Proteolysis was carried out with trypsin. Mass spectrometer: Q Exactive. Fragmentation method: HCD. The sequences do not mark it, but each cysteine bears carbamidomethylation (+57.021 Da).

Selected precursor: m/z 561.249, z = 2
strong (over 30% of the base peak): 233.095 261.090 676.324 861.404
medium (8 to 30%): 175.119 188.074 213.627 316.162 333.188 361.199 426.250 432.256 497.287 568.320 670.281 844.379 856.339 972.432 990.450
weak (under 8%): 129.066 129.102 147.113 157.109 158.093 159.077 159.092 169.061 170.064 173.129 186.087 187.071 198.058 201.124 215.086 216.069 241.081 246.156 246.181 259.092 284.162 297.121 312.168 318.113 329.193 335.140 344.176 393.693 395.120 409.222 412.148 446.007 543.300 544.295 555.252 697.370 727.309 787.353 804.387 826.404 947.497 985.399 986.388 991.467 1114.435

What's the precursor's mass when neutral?
1120.483 Da, calculated as (m/z − 1.00728) × 2.

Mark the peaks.
157.11  y1-H2O+
158.09  y1-NH3+
159.08  int(SA)
169.06  int(EG-H2O)
175.12  y1+
186.09  int(GQ)
187.07  int(EG)
233.10  a2+
246.16  y2+
261.09  b2+
316.16  y3-NH3+
318.11  b3+
333.19  y3+
393.69  y7-H2O++
432.26  y4+
676.32  y6+
787.35  y7-NH3+
804.39  y7+
844.38  y8-NH3+
861.40  y8+
972.43  y9-H2O+
990.45  y9+

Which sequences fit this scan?
MEGQDEVSAR, probability 99%